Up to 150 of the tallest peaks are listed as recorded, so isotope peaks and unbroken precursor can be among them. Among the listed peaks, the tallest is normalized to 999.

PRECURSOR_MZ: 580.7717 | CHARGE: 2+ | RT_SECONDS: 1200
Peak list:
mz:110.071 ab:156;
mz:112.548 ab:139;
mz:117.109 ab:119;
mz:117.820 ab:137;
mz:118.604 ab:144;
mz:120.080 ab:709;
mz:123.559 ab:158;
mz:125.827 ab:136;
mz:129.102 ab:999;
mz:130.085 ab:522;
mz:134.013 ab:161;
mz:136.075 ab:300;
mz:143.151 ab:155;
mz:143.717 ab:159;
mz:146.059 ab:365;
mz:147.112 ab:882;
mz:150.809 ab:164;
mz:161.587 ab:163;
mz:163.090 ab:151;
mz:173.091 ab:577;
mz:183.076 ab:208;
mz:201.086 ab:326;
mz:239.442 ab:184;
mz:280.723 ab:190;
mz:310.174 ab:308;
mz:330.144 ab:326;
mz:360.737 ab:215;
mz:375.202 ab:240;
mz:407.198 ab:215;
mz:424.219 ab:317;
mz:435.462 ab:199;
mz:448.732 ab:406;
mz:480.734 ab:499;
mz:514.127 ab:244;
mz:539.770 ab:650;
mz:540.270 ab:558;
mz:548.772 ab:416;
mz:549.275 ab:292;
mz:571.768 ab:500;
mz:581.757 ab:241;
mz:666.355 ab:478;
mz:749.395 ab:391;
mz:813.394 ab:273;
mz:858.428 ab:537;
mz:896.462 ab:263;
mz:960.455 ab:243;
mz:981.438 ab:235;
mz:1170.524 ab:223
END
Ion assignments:
y1 147.112
y2 310.174
y3 424.219
y5 666.355
y6 813.394
y6 2+ 407.198
y7 960.455
y7 2+ 480.734
b2 201.086
y1-H2O 129.102
y1-NH3 130.085
y6-CH4SO 749.395
y6-CH4SO 2+ 375.202
y7-CH4SO 896.462
y7-CH4SO 2+ 448.732
b2-H2O 183.076
b3-H2O 330.144
a2 173.091
prec-CH4SO 2+ 548.772
prec-H2O 2+ 571.768
Imm-F 120.080
Imm-Y 136.075
prec-CH4SO 2+ M+1 549.275
Leading candidate: EAFM(ox)NKNYK (firm)
PTMs: oxidation on M4 | Theoretical neutral mass: 1159.5332 Da | Precursor mass error: -3.7 ppm | Cleavages seen: 6 of 8 | Protein match: Hypothetical lipoprotein (Fjoh_4803, A5FAG0) | Neutral mass: 1159.529 Da

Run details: Taxonomy: Flavobacterium johnsoniae UW101. Cleavage enzyme: trypsin. Mass spectrometer used: Orbitrap Fusion Lumos.